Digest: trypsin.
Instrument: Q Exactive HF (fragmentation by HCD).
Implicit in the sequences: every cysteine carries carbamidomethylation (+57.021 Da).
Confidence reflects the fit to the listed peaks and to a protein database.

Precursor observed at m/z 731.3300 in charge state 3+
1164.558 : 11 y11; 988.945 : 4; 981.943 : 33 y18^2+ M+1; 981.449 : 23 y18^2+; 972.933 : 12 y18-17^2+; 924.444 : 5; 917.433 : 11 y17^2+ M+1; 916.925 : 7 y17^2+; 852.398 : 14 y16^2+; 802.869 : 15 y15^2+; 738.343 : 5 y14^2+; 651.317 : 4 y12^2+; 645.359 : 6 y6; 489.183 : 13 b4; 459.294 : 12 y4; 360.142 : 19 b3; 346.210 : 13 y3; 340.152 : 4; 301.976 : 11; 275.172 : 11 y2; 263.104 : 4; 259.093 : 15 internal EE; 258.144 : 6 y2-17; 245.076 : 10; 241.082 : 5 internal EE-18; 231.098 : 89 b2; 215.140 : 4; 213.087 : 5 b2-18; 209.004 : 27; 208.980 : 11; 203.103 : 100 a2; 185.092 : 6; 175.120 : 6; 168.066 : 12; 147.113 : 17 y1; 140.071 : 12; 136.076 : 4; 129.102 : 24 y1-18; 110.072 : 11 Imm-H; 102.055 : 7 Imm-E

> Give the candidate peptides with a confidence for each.
TEEEVESSHGFNNSGELAQK
Posterior probability: 99%
Alternative assignments: nothing close

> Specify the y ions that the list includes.
y1, y2, y3, y4, y6, y11, y12, y14, y15, y16, y17 and y18.

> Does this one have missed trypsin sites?
Missed cleavages: none.